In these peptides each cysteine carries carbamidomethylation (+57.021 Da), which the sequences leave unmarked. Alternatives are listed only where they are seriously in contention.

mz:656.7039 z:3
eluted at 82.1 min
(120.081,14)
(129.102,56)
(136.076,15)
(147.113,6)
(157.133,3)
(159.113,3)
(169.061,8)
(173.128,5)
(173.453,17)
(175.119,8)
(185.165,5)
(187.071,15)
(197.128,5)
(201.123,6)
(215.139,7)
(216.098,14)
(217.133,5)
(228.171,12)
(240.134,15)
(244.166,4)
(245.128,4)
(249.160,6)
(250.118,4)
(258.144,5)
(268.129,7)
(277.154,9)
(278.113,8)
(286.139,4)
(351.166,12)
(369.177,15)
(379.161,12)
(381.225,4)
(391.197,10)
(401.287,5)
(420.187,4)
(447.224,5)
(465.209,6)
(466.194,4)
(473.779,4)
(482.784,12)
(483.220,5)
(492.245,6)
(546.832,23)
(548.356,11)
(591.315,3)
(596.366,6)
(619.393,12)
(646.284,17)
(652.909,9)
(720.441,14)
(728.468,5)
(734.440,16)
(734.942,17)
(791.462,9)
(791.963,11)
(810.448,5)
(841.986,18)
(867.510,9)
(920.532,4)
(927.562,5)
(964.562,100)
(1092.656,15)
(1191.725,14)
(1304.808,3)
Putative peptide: EGVTNYIVKPFTAFLLR
Confidence: 99%
Runners-up: none
PTMs: none | Monoisotopic mass: 1967.0880 Da | Bonds covered: 14 of 16
Peaks accounted for: 120.081 -> immonium F, 136.076 -> immonium Y, 169.061 -> b2-H2O, 173.128 -> VT-CO internal, 175.119 -> y1, 187.071 -> b2, 201.123 -> VT internal, 216.098 -> TN internal, 217.133 -> PF-CO internal, 228.171 -> VK internal, 245.128 -> PF internal, 249.160 -> YI-CO internal, 250.118 -> NY-CO internal, 258.144 -> a3, 268.129 -> b3-H2O, 277.154 -> YI internal, 278.113 -> NY internal, 286.139 -> b3, 369.177 -> b4-H2O, 379.161 -> TNY internal, 391.197 -> NYI internal, 401.287 -> y3, 473.779 -> y8-H2O 2+, 482.784 -> y8 2+, 483.220 -> b5-H2O, 492.245 -> TNYI internal, 546.832 -> y9 2+, 548.356 -> y4, 596.366 -> y10 2+, 619.393 -> y5, 646.284 -> b6-H2O, 652.909 -> y11 2+, 720.441 -> y6, 734.440 -> y12 2+, 734.942 -> y12 2+ 13C, 791.462 -> y13 2+, 791.963 -> y13 2+ 13C, 841.986 -> y14 2+, 867.510 -> y7, 964.562 -> y8, 1092.656 -> y9, 1191.725 -> y10, 1304.808 -> y11

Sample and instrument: Organisms in this study: Sulfurospirillum multivorans and Sulfurospirillum cavolei NBRC 109482. Cleaved with trypsin. Acquired on Orbitrap Fusion with HCD.